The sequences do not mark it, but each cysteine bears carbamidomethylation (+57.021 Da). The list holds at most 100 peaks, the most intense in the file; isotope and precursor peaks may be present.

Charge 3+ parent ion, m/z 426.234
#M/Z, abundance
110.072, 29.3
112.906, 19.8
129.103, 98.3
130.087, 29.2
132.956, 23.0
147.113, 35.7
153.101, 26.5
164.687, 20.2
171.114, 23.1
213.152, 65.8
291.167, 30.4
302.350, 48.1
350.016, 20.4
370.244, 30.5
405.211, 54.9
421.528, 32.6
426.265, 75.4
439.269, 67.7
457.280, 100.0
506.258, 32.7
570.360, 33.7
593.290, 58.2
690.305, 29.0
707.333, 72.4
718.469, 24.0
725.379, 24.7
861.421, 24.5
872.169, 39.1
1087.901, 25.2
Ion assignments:
y1	147.11
y3	291.17
y4	405.21
y5	506.26
y6	593.29
y7	707.33
b4	370.24
b5	457.28
b6	570.36
y1-H2O	129.10
y1-NH3	130.09
y7-NH3	690.31
b5-H2O	439.27
int(AV)	171.11
Top candidate: KAVASINSTNGSK
Match confidence: high
Formula: C52H93N17O20
Share of listed intensity explained: 58%
Source protein: Fatty aldehyde dehydrogenase HFD1 (HFD1, Q04458)

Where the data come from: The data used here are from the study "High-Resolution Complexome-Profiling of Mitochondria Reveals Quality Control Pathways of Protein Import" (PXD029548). Derived from Saccharomyces cerevisiae. Mitochondria (1 mg) isolated by differential centrifugation, solubilised in 1% digitonin, separated by blue native gradient PAGE, cryo-sliced (300 µm); slices digested and analysed by LC-MS/MS on an Orbitrap Exploris 480. Recorded for this sample: material: isolated mitochondria; extract: digitonin-solubilised protein complexes, blue native gel slice; fraction: gel slice 113. Cleaved with trypsin. Instrument = Orbitrap Exploris 480.